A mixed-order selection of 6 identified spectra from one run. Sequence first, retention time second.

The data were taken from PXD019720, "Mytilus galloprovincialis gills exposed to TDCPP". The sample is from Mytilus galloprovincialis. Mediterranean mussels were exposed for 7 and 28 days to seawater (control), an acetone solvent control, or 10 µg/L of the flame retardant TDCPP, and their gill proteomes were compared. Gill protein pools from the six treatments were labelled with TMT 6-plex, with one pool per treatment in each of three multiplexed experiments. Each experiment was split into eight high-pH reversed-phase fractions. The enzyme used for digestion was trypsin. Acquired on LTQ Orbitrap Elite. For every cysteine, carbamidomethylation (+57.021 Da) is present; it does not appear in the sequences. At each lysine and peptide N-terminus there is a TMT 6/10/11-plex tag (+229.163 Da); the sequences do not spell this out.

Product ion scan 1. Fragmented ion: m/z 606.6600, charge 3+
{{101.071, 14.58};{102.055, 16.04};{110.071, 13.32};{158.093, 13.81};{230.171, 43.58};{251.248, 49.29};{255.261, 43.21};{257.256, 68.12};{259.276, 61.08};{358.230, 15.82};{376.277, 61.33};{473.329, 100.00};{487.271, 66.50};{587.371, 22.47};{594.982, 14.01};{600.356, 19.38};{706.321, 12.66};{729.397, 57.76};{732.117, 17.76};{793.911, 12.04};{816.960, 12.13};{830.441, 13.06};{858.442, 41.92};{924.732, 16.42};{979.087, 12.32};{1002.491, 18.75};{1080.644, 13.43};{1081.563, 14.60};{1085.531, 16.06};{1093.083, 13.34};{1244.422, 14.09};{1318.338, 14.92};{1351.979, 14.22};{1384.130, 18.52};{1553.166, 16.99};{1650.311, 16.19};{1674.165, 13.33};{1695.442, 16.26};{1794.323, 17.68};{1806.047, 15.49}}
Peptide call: QELEESGTQNPK
Assignment confidence: 0.99
Close rivals: none
Peaks accounted for:
| m/z | ion |
|---|---|
| 101.071 | Imm-Q |
| 102.055 | Imm-E |
| 230.171 | cleaved tag |
| 358.230 | b1 |
| 376.277 | y1 |
| 473.329 | y2 |
| 487.271 | b2 |
| 587.371 | y3 |
| 600.356 | b3 |
| 729.397 | b4 |
| 830.441 | a5 |
| 858.442 | b5 |
| 1002.491 | b7 |
| 1085.531 | b8-H2O |
Eluted at 69.7 min

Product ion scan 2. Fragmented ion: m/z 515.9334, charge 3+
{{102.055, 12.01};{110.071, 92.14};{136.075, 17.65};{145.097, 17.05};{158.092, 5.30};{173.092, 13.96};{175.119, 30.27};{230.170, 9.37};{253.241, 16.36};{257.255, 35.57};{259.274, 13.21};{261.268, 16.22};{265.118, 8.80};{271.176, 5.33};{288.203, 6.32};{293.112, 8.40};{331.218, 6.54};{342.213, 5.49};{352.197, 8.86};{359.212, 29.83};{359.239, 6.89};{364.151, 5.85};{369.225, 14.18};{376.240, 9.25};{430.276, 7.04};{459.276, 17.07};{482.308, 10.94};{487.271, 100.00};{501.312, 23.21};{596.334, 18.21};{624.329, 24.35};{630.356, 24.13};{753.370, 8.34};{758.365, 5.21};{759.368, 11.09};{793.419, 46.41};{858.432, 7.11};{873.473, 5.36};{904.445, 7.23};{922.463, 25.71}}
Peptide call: EQHEYEAAAIR
Assignment confidence: 0.99
Close rivals: none
Peaks accounted for:
| m/z | ion |
|---|---|
| 102.055 | Imm-E |
| 110.071 | Imm-H |
| 136.075 | Imm-Y |
| 158.092 | y1-NH3 |
| 175.119 | y1 |
| 230.170 | cleaved tag |
| 265.118 | int EY-CO |
| 271.176 | y2-NH3 |
| 288.203 | y2 |
| 293.112 | int EY |
| 331.218 | a1 |
| 342.213 | y3-NH3 |
| 359.212 | b1 |
| 359.239 | y3 |
| 364.151 | int YEA |
| 430.276 | y4 |
| 459.276 | a2 |
| 487.271 | b2 |
| 501.312 | y5 |
| 596.334 | a3 |
| 624.329 | b3 |
| 630.356 | y6 |
| 753.370 | b4 |
| 793.419 | y7 |
| 904.445 | y8-H2O |
| 922.463 | y8 |
Eluted at 50.1 min

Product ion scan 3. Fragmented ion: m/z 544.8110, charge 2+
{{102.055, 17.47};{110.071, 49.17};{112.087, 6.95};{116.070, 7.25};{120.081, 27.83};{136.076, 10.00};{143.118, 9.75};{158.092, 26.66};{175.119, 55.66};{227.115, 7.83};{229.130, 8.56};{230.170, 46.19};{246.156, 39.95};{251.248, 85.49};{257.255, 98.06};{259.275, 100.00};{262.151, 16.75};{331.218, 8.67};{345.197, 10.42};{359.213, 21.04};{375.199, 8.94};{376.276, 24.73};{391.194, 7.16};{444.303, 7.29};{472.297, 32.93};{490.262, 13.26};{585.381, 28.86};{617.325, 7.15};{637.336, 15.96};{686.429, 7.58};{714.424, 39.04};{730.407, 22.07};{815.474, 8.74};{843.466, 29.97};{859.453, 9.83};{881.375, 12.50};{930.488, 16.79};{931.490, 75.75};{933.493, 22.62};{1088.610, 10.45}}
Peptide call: ELLEEAR
Assignment confidence: 0.98
Close rivals: none
Peaks accounted for:
| m/z | ion |
|---|---|
| 102.055 | Imm-E |
| 112.087 | Imm-R-NH3 |
| 158.092 | y1-NH3 |
| 175.119 | y1 |
| 229.130 | y2-NH3 |
| 230.170 | cleaved tag |
| 246.156 | y2 |
| 331.218 | a1 |
| 359.213 | b1 |
| 375.199 | y3 |
| 444.303 | a2 |
| 472.297 | b2 |
| 585.381 | b3 |
| 617.325 | y5 |
| 686.429 | a4 |
| 714.424 | b4 |
| 730.407 | y6 |
| 815.474 | a5 |
| 843.466 | b5 |
| 1088.610 | prec |
Eluted at 83.5 min

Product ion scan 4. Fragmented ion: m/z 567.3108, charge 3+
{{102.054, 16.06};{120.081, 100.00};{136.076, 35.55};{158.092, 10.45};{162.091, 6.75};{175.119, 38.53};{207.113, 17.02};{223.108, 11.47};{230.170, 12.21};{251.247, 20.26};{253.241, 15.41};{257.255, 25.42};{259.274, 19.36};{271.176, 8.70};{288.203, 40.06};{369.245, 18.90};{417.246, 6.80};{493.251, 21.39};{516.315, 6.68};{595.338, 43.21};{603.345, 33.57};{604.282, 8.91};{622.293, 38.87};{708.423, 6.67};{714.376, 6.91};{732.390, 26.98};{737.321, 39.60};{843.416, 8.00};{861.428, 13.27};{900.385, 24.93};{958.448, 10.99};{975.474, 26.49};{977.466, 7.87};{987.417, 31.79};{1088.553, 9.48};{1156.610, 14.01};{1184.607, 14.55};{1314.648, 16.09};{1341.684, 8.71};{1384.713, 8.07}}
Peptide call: RPEINEESVELR
Assignment confidence: 0.99
Close rivals: none
Peaks accounted for:
| m/z | ion |
|---|---|
| 102.054 | Imm-E |
| 158.092 | y1-NH3 |
| 175.119 | y1 |
| 230.170 | cleaved tag |
| 271.176 | y2-NH3 |
| 288.203 | y2 |
| 417.246 | y3 |
| 516.315 | y4 |
| 595.338 | b3-NH3 |
| 603.345 | y5 |
| 708.423 | b4-NH3 |
| 714.376 | y6-H2O |
| 732.390 | y6 |
| 843.416 | y7-H2O |
| 861.428 | y7 |
| 958.448 | y8-NH3 |
| 975.474 | y8 |
| 1088.553 | y9 |
| 1156.610 | a8 |
| 1184.607 | b8 |
| 1314.648 | y11 |
Eluted at 82.2 min

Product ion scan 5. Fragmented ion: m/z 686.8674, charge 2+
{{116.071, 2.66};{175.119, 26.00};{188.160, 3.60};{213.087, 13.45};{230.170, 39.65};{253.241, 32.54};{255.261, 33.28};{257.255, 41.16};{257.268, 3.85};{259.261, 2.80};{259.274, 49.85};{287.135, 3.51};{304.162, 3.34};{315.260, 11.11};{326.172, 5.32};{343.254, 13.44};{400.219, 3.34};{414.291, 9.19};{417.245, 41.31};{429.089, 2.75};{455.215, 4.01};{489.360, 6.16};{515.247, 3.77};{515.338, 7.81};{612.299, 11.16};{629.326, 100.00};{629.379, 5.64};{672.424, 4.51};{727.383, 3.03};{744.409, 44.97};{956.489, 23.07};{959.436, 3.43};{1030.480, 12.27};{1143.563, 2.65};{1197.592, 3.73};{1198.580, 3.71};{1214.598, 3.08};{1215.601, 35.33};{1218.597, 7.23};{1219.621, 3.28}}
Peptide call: IATNDPDIER
Assignment confidence: 0.99
Close rivals: none
Peaks accounted for:
| m/z | ion |
|---|---|
| 175.119 | y1 |
| 213.087 | int DP |
| 230.170 | cleaved tag |
| 287.135 | y2-NH3 |
| 304.162 | y2 |
| 315.260 | a1 |
| 326.172 | int PDI |
| 343.254 | b1 |
| 400.219 | y3-NH3 |
| 414.291 | b2 |
| 417.245 | y3 |
| 455.215 | int PDIE |
| 515.247 | y4-NH3 |
| 515.338 | b3 |
| 612.299 | y5-NH3 |
| 629.326 | y5 |
| 629.379 | b4 |
| 727.383 | b5-NH3 |
| 744.409 | b5 |
| 956.489 | b7 |
| 959.436 | y8 |
| 1030.480 | y9 |
Eluted at 79.1 min

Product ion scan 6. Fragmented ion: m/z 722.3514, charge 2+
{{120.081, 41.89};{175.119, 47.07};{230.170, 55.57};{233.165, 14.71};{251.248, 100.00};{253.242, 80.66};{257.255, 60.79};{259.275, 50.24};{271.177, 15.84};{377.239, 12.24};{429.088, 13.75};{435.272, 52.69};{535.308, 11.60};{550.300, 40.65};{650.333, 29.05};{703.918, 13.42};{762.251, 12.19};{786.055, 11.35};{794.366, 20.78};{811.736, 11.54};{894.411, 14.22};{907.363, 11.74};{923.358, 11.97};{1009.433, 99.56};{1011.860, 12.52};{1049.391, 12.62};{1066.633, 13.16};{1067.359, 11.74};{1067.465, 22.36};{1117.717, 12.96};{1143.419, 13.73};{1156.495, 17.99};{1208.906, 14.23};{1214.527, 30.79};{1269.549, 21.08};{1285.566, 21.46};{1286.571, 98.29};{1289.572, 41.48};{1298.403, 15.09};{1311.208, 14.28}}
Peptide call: FGTDEDDFIR
Assignment confidence: 0.99
Close rivals: none
Peaks accounted for:
| m/z | ion |
|---|---|
| 120.081 | Imm-F |
| 175.119 | y1 |
| 230.170 | cleaved tag |
| 271.177 | y2-NH3 |
| 377.239 | b1 |
| 435.272 | y3 |
| 535.308 | b3 |
| 550.300 | y4 |
| 650.333 | b4 |
| 794.366 | y6 |
| 894.411 | b6 |
| 1009.433 | b7 |
| 1067.465 | y9 |
| 1156.495 | b8 |
Eluted at 132.7 min